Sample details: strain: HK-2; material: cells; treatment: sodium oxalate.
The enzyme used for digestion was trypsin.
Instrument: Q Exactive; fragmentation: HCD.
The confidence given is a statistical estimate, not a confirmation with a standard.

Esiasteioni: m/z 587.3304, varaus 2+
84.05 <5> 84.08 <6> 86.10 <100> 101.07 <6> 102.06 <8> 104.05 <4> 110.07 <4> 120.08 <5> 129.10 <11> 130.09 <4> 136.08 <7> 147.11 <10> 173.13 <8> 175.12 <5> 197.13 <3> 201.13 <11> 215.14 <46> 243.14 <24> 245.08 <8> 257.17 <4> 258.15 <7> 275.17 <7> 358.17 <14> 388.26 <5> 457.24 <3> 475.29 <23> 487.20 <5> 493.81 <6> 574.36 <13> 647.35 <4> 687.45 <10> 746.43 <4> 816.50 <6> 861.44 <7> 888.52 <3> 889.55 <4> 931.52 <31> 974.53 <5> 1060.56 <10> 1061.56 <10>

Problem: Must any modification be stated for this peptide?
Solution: No.

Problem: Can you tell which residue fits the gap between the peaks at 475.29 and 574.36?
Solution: Observed difference: 99.07. Matching residue: valine (V). Residue mass: 99.07.

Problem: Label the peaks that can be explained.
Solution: 147.11 is y(1) | 275.17 is y(2) | 388.26 is y(3) | 475.29 is y(4) | 574.36 is y(5) | 687.45 is y(6) | 816.50 is y(7) | 931.52 is y(8) | 1060.56 is y(9) | 243.14 is b(2) | 358.17 is b(3) | 487.20 is b(4) | 129.10 is y(1)-H2O | 130.09 is y(1)-NH3 | 258.15 is y(2)-NH3 | 215.14 is a(2) | 173.13 is internal SL-CO | 201.13 is internal SL | 245.08 is internal ED | 84.05 is immonium E-H2O | 84.08 is immonium K-NH3 | 86.10 is immonium L/I | 101.07 is immonium Q | 102.06 is immonium E | 1061.56 is y(9) isotope

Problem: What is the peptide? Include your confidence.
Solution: LEDELVSLQK (confident, 99%)

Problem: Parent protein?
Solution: Tropomyosin alpha-1 chain (TPM1, P09493), residues 39 to 48.

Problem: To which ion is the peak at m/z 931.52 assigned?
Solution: At m/z 931.52: y(8), corresponding to the last 8 residues (DELVSLQK), charge 1+.